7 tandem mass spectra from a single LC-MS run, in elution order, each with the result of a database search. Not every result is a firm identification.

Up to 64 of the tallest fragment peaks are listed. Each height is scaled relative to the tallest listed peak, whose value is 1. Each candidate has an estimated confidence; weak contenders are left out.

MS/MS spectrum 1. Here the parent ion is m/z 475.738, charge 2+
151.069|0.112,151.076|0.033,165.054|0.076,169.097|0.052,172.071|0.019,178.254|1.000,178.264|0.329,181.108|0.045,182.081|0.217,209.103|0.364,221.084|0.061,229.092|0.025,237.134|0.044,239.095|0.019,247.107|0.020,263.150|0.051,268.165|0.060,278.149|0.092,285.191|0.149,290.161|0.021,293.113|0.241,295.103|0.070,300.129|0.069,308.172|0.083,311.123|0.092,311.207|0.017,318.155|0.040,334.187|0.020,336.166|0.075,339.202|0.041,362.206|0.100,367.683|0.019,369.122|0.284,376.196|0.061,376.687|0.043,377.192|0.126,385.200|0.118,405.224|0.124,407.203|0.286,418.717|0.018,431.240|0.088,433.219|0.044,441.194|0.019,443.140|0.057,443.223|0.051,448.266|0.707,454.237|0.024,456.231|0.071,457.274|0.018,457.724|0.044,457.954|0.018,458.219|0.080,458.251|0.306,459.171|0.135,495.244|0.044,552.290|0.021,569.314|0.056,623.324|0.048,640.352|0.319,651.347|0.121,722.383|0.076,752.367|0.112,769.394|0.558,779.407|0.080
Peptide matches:
1. NGGARLAEY [99%]
Backbone bonds with an ion: 8 of 8
Marked peaks: 172.071 b2, 182.081 y1, 229.092 b3, 293.113 y2-H2O, 300.129 b4, 311.123 y2, 376.196 b8-H2O^2, 376.687 b8-NH3^2, 385.200 b8^2, 418.717 y8^2, 456.231 b5, 495.244 y4, 552.290 b6-NH3, 569.314 b6, 623.324 b7-NH3, 640.352 b7, 651.347 y5, 722.383 y6, 752.367 b8-NH3, 769.394 b8, 779.407 y7

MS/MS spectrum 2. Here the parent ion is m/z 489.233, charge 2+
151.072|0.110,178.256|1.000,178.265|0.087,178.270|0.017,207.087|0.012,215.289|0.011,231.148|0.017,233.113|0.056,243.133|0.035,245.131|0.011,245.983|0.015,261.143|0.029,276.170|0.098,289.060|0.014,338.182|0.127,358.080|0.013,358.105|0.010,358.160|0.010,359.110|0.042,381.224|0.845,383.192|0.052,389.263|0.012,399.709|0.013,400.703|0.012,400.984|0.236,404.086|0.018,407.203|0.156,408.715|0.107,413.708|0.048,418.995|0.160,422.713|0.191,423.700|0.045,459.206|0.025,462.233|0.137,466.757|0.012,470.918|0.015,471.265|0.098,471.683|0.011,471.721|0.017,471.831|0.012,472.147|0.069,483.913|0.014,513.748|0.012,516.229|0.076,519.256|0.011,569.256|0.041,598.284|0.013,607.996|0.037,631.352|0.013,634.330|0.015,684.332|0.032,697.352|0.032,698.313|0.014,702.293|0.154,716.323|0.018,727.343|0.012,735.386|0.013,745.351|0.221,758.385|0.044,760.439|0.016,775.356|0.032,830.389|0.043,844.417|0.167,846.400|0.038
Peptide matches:
1. FKGEGPEVD [99%]
Backbone bonds with an ion: 6 of 8
Marked peaks: 233.113 y2, 276.170 b2, 383.192 int. GPEV, 413.708 b8-H2O^2, 422.713 b8^2, 459.206 y4, 462.233 b4, 516.229 y5, 519.256 b5, 702.293 y7, 727.343 b7-H2O, 745.351 b7, 830.389 y8, 844.417 b8

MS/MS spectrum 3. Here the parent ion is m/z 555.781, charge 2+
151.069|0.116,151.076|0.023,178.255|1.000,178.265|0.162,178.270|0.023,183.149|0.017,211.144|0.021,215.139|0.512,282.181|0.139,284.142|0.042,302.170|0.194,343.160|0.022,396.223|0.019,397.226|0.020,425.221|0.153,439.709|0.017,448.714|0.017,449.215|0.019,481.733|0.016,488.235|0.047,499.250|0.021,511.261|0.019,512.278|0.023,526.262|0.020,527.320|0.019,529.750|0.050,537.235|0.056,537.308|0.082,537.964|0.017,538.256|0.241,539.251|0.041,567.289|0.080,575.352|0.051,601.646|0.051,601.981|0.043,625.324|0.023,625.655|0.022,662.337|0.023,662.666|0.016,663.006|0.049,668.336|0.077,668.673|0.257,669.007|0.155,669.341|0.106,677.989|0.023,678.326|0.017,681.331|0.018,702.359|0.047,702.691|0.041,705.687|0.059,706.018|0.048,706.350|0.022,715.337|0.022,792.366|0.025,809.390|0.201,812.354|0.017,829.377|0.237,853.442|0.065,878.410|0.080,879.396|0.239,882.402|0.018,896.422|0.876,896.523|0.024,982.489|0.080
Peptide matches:
1. PIANGNNQSPV [99%]
Backbone bonds with an ion: 7 of 10
Marked peaks: 183.149 a2, 211.144 b2, 215.139 y2, 282.181 b3, 302.170 y3, 396.223 b4, 526.262 y5-H2O, 567.289 b6, 681.331 b7, 715.337 y7, 792.366 b8-NH3, 809.390 b8, 812.354 y8-NH3, 829.377 y8, 878.410 b9-H2O, 879.396 b9-NH3, 882.402 y9-H2O, 896.422 b9

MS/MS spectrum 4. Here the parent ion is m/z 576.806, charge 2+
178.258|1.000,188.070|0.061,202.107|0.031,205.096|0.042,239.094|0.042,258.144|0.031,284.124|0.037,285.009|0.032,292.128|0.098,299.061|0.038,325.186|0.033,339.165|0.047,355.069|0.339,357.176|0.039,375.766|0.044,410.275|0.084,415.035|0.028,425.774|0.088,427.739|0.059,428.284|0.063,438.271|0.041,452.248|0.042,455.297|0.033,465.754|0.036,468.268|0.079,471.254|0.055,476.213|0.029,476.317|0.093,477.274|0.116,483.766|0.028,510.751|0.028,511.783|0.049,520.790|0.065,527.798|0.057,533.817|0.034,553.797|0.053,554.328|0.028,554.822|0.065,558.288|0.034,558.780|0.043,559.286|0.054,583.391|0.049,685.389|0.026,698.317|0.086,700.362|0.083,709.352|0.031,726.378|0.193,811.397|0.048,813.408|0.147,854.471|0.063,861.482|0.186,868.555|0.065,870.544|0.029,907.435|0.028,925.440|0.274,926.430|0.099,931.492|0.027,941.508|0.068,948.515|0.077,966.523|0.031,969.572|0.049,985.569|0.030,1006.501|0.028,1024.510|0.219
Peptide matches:
1. KVNLKYDSW [99%]
Backbone bonds with an ion: 7 of 8
Marked peaks: 205.096 y1, 292.128 y2, 325.186 b3-NH3, 438.271 b4-NH3, 455.297 b4, 465.754 b8-H2O^2, 583.391 b5, 698.317 y5, 811.397 y6, 861.482 b7, 907.435 y7-H2O, 925.440 y7, 931.492 b8-NH3, 948.515 b8, 1006.501 y8-H2O, 1024.510 y8

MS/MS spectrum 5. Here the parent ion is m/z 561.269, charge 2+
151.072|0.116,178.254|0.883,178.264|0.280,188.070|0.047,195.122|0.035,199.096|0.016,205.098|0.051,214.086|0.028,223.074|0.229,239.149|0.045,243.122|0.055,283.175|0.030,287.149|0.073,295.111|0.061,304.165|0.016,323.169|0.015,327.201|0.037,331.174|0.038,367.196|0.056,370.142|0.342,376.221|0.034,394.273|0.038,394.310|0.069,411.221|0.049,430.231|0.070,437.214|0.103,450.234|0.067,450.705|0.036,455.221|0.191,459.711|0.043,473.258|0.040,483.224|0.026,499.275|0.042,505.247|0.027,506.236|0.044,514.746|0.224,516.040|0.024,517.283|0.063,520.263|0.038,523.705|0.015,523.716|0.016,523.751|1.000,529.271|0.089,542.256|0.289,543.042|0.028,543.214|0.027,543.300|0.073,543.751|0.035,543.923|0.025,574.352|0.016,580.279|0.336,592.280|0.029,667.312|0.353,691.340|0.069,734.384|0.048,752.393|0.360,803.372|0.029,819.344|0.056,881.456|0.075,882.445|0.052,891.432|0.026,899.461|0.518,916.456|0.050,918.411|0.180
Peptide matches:
1. [Gln->pyro-Glu]-QNTKSPLFM[Oxidation]G [99%]
Backbone bonds with an ion: 6 of 9
Marked peaks: 223.074 y2, 295.111 int. FM[Oxidation], 370.142 y3, 437.214 b4-H2O, 450.234 b8^2, 455.221 b4, 483.224 y4, 505.247 int. PLFM[Oxidation], 514.746 b9-H2O^2, 523.751 b9^2, 529.271 parent-CH4SO^2, 542.256 b5, 580.279 y5, 667.312 y6, 734.384 b7-H2O, 752.393 b7, 881.456 b8-H2O, 899.461 b8

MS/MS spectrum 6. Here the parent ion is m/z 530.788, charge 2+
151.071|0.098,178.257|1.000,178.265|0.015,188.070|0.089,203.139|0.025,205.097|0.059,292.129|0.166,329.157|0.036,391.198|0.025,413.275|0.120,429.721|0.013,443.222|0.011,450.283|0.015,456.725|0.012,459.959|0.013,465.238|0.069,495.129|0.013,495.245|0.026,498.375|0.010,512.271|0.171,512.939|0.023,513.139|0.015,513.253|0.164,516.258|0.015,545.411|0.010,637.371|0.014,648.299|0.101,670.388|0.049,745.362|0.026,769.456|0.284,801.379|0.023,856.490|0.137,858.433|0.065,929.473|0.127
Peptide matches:
1. GFSELNPLAL [50%]
2. KDFEQPLAI [50%]
More than one peptide fits the precursor and some of the fragments.
Marked peaks for the leading candidate: 203.139 y2, 205.097 b2, 292.129 b3, 413.275 y4, 648.299 b6, 745.362 b7, 769.456 y7, 856.490 y8, 858.433 b8, 929.473 b9

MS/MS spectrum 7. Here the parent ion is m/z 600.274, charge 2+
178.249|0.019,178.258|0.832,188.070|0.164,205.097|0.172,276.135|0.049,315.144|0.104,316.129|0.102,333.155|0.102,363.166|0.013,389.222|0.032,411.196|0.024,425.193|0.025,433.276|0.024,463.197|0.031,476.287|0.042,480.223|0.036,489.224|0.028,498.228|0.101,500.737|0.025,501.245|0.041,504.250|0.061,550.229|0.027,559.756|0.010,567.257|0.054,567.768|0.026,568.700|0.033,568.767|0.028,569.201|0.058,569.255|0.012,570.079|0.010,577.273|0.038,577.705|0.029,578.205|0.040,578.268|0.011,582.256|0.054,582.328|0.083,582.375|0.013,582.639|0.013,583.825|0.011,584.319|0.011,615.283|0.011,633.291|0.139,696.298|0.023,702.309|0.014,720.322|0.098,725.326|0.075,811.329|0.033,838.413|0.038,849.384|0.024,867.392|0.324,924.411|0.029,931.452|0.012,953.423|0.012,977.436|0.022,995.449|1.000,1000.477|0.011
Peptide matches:
1. KM[Oxidation]LDESFQW [99%]
Backbone bonds with an ion: 7 of 8
Marked peaks: 205.097 y1, 276.135 b2, 315.144 y2-H2O, 316.129 y2-NH3, 333.155 y2, 363.166 int. SFQ, 389.222 b3, 425.193 b7-H2O^2, 463.197 y3-NH3, 480.223 y3, 489.224 b8-H2O^2, 498.228 b8^2, 504.250 b4, 550.229 y4-NH3, 567.257 y4, 615.283 b5-H2O, 633.291 b5, 696.298 y5, 702.309 b6-H2O, 720.322 b6, 811.329 y6, 849.384 b7-H2O, 867.392 b7, 924.411 y7, 931.452 b8-CH4SO, 977.436 b8-H2O, 995.449 b8

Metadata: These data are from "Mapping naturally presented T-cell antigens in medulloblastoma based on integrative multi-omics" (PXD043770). Organism: Homo sapiens. The sample: material: brain tumor tissue; clinical group: medulloblastoma; extract: HLA class I immunoprecipitation (W6/32). Sample preparation did not include digestion with a protease. Instrument: Orbitrap Fusion Lumos; fragmentation: CID.